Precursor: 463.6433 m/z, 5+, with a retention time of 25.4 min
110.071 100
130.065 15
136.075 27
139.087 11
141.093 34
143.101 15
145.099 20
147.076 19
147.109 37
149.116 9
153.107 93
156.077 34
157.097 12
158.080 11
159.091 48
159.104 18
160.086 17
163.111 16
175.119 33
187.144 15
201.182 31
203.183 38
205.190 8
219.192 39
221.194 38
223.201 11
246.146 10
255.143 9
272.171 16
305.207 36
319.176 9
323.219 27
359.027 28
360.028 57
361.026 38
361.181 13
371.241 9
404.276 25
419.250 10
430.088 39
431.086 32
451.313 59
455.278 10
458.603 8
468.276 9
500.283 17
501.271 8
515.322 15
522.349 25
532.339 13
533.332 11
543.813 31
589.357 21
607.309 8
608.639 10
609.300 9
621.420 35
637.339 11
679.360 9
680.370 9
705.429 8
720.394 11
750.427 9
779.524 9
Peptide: (itraq8)-WDC(cam)DK(itraq8)HNLHEVPR (highly likely)
PTMs: an iTRAQ 8-plex tag on the N-terminus, carbamidomethylation on C3 and an iTRAQ 8-plex tag on K5
Molecular formula: C87[13C]14H156N30[15N]2O28S
Theoretical neutral mass: 2313.1898 Da
Matched intensity: 19%
Cleavages seen: 8 of 12
Protein: C-type lectin 1 (C7M84_021034, A0A3R7PW24)
Protein positions: 48-60
Observed mass: 2313.180 Da
Cleavage: one end was not made by the enzyme
Residues whose order the peaks leave open: D2-K5, H6-N7
Interpreted peaks: [(175.119, "y1"), (272.171, "y2"), (371.241, "y3"), (500.283, "y4"), (637.339, "y5"), (319.176, "y5++"), (750.427, "y6"), (501.271, "y8++"), (608.639, "y12+++"), (255.143, "y2-NH3"), (110.071, "imm(H)"), (159.091, "imm(W)")]

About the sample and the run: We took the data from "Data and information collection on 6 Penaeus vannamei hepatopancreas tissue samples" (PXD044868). In terms of species, the sample is from Penaeus vannamei. Proteins were digested with trypsin. Measurements were performed with Q Exactive HF as the instrument.